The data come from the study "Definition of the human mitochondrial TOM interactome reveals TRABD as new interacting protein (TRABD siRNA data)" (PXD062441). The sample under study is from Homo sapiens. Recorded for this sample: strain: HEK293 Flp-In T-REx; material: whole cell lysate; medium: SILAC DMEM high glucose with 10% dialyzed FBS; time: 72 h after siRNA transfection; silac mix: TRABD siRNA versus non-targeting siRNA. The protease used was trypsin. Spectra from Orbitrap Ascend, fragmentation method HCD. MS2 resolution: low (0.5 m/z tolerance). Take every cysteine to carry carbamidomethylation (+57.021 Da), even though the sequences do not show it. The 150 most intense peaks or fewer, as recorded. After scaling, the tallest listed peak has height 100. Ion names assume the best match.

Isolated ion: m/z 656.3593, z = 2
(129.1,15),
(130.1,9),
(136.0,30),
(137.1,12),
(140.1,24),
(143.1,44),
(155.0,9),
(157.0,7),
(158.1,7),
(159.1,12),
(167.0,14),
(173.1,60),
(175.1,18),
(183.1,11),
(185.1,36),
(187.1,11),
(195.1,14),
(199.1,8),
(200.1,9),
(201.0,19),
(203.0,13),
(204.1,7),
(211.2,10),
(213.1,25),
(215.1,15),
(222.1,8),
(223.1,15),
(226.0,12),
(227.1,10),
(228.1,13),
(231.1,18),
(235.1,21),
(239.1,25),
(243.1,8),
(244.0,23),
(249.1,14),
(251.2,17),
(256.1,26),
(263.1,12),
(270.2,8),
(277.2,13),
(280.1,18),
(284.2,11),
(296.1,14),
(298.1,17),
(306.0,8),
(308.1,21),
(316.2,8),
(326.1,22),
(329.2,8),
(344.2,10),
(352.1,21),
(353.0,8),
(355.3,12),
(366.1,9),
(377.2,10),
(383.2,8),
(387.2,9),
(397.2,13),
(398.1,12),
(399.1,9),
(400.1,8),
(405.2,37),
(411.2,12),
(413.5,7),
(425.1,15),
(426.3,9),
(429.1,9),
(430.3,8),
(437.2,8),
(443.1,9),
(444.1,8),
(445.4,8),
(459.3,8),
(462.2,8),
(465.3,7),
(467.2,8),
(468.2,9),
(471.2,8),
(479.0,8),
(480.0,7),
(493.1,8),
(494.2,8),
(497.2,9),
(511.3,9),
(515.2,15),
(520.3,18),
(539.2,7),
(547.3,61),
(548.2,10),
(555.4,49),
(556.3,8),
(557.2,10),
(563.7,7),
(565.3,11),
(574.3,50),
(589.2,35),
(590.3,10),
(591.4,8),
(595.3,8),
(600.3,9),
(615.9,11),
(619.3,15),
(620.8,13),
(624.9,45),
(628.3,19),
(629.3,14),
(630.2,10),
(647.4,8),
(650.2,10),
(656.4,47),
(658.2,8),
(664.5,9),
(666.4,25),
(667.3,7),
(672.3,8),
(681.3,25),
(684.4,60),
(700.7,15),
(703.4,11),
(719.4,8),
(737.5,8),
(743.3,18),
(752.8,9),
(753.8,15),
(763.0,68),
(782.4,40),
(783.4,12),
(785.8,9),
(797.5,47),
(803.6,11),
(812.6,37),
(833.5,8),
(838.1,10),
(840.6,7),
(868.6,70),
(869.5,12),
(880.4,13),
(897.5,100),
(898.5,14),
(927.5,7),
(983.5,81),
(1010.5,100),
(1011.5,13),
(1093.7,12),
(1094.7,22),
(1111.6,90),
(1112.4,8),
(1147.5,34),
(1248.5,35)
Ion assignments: 1111.6: y10, 983.5: y9, 868.6: y8, 684.4: y6, 173.1: a2, 555.4: y5, 797.5: y7, 185.1: y1, 256.1: y2, 239.1: y2-17, 666.4: y6-18, 628.3: b6, 515.2: b5, 869.5: y8+i, 355.3: y3, 183.1: b2-18, 497.2: b5-18, 468.2: y4, 556.3: y5+i, 647.4: parent-18^2, 329.2: b3
Top hit: TVQDALESLVAR[Label:13C(6)15N(4)]
Est. probability: 0.99
Close rivals: none close
Modifications: a heavy SILAC label on R12
Error: -2.2 ppm
Observed mass: 1310.704 Da
Order taken from the database: T1-V2